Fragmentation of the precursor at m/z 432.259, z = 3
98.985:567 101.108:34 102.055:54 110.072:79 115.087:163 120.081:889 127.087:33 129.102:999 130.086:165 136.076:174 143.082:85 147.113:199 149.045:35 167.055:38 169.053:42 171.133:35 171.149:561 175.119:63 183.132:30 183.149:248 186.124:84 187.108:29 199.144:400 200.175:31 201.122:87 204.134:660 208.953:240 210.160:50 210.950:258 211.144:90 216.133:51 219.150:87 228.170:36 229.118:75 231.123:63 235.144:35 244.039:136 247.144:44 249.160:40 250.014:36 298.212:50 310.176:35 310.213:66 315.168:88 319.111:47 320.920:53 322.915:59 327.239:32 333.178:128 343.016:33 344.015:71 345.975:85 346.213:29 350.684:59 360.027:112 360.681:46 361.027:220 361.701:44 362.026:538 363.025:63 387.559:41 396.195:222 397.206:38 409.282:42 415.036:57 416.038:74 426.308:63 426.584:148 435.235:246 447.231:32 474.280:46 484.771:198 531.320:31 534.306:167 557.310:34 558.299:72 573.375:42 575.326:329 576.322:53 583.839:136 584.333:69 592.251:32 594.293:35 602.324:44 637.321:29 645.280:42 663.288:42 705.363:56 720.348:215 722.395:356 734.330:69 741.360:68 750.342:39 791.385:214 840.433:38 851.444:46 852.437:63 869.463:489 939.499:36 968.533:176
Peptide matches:
  KVVVFFTRNGK [firm, 99%]
Modified residues: none
Elemental formula: C61H99N17O14
Monoisotopic mass: 1293.7557 Da
Matched intensity: 49%
Cleavages seen: 9 of 10
Protein: SPRY domain containing 3 (Spryd3, E9Q9B3)
Observed mass: 1293.755 Da
Residues the ladder does not order: R8-N9
Annotated peaks: a1 = 101.108; Imm-F = 120.081; y1-H2O = 129.102; y1-NH3 = 130.086; y1 = 147.113; y2-H2O = 186.124; y2-NH3 = 187.108; a2 = 200.175; y2 = 204.134; b2-H2O = 210.160; b2-NH3 = 211.144; b2 = 228.170; internal VVV = 298.212; b3-NH3 = 310.213; b3 = 327.239; internal VVF = 346.213; y6²⁺ = 361.701; internal FFT = 396.195; b4-NH3 = 409.282; b4 = 426.308; prec-NH3³⁺ = 426.584; y7²⁺ = 435.235; y4 = 474.280; y8²⁺ = 484.771; y9²⁺ = 534.306; y5-H2O = 557.310; y5-NH3 = 558.299; b5 = 573.375; y5 = 575.326; y10²⁺ = 583.839; y6-NH3 = 705.363; y6 = 722.395; y7-NH3 = 852.437; y7 = 869.463; y8 = 968.533

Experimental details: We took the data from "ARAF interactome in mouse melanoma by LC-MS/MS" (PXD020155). The sample material stems from Mus musculus. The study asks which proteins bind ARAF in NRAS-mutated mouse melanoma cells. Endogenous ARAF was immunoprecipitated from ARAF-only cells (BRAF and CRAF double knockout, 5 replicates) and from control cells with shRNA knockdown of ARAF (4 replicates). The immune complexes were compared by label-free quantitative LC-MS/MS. Sample details: strain: NRAS-mutated mouse melanoma cells; material: cultured melanoma cells; medium: HAM F-12 with 10% fetal bovine serum; extract: anti-ARAF immunoprecipitation, on-bead tryptic digest. The digestion used trypsin. Instrument = Q Exactive HF-X; fragmentation = HCD.